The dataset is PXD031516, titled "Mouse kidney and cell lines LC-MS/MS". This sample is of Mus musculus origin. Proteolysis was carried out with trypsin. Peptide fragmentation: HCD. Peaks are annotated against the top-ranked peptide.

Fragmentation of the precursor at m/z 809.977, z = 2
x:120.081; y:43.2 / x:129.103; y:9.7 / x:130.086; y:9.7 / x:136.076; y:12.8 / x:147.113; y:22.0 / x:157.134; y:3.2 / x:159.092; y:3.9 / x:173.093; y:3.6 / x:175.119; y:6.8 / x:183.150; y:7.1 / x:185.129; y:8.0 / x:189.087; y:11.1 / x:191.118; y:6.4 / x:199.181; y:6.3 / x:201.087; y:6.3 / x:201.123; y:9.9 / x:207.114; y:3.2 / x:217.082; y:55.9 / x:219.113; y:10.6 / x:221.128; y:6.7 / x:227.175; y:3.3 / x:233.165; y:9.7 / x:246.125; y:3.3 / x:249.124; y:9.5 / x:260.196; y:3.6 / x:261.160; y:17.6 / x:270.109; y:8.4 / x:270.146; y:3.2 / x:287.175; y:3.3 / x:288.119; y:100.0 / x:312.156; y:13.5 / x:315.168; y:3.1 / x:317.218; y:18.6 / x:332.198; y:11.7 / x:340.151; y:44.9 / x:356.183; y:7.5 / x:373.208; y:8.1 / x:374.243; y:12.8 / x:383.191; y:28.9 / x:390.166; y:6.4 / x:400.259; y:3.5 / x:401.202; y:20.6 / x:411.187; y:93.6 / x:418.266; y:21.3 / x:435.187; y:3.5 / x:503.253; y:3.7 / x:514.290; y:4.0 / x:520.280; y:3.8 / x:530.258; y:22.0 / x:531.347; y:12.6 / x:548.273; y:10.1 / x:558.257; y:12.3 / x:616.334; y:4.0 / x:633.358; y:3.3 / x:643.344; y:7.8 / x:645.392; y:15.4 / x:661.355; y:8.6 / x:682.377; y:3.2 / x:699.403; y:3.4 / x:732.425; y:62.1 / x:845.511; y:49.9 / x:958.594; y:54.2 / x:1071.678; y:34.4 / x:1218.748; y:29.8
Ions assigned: 288.12 -> b3; 732.43 -> y7; 217.08 -> b2; 958.59 -> y9; 845.51 -> y8; 120.08 -> immonium F; 1071.68 -> y10; 1218.75 -> y11; 383.19 -> b4-H2O; 530.26 -> b5-H2O; 147.11 -> y1; 418.27 -> y4; 401.20 -> b4; 317.22 -> y3; 261.16 -> int. LF; 645.39 -> y6; 374.24 -> int. LFL; 531.35 -> y5; 332.20 -> int. ALF; 189.09 -> a2; 548.27 -> b5; 201.12 -> int. LS; 233.17 -> int. LF-CO; 130.09 -> y1-NH3; 129.10 -> y1-H2O; 661.36 -> b6; 270.11 -> b3-H2O; 373.21 -> a4; 185.13 -> int. AL; 643.34 -> b6-H2O; 201.09 -> int. EA; 199.18 -> int. LL-CO; 520.28 -> a5; 173.09 -> int. EA-CO; 260.20 -> y2; 400.26 -> y4-H2O; 633.36 -> a6; 227.18 -> int. LL; 157.13 -> int. AL-CO; 315.17 -> int. LSN
Peptide candidates:
#1 SEALFLLLSNLTGLK, confident, 99%
Modifications: none; Chemical formula: C75H127N17O22; Calculated mass: 1617.9342 Da; Bonds covered: 13 of 14; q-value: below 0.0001; Taxon: Mus musculus; Observed mass: 1617.939 Da